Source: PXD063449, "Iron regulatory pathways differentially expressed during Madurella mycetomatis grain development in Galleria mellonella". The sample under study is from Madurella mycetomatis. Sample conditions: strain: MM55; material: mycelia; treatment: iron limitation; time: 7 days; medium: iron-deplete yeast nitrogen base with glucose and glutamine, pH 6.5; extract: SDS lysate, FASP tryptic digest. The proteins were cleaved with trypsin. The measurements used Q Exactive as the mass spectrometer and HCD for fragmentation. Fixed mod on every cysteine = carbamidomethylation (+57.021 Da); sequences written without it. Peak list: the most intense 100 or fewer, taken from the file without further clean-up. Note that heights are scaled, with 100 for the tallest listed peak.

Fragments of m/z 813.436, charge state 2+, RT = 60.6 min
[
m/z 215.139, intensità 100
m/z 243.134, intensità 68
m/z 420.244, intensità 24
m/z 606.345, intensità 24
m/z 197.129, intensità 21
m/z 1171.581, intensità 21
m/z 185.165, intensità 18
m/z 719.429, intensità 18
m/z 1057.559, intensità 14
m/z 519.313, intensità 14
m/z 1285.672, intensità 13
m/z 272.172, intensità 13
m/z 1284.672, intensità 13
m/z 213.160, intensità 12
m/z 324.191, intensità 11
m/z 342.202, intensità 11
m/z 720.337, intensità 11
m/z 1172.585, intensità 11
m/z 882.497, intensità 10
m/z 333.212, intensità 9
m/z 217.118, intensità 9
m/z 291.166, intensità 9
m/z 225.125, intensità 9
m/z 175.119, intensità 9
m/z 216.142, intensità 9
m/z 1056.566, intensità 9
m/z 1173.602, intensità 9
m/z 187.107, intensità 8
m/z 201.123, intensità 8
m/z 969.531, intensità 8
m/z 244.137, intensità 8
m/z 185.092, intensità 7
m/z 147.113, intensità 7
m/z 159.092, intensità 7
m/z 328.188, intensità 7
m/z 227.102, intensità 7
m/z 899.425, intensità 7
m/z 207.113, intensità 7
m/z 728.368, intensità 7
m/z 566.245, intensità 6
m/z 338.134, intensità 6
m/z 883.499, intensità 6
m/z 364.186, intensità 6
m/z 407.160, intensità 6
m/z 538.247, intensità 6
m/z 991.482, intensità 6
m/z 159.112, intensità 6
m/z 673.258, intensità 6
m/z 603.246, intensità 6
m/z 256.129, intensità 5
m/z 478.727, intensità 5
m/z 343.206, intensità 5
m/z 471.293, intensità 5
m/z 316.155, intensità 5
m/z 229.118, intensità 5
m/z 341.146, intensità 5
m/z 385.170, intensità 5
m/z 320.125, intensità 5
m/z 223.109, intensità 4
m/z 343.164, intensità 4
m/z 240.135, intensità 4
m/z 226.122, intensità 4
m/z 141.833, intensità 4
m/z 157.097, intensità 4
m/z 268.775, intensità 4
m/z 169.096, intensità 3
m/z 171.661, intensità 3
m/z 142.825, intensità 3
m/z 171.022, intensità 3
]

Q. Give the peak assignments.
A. y1 = 147.113 | y3 = 333.212 | y4 = 420.244 | y5 = 519.313 | y6 = 606.345 | y7 = 719.429 | y8 = 882.497 | y9 = 969.531 | y10 = 1056.566 | y11 = 1171.581 | y12 = 1284.672 | b2 = 243.134 | b3 = 342.202 | b2-H2O = 225.125 | b3-H2O = 324.191 | a2 = 215.139 | internal-SV-CO = 159.112 | internal-SV-H2O = 169.096 | internal-IV-CO = 185.165 | internal-SV = 187.107 | internal-LS = 201.123 | internal-IV = 213.160 | internal-LD = 229.118 | internal-SSY-H2O = 320.125 | internal-VLD = 328.188 | internal-SSY = 338.134 | internal-SYL = 364.186 | a2 M+1 = 216.142 | b2 M+1 = 244.137 | b3 M+1 = 343.206 | y8 M+1 = 883.499 | y11 M+1 = 1172.585 | y12 M+1 = 1285.672

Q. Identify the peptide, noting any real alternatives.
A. EIVLDSSYLSVSSVK
Conf.: firm, 99%
Close rivals: nothing close

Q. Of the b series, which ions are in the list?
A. b2 and b3.

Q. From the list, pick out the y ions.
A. y1, y3, y4, y5, y6, y7, y8, y9, y10, y11 and y12.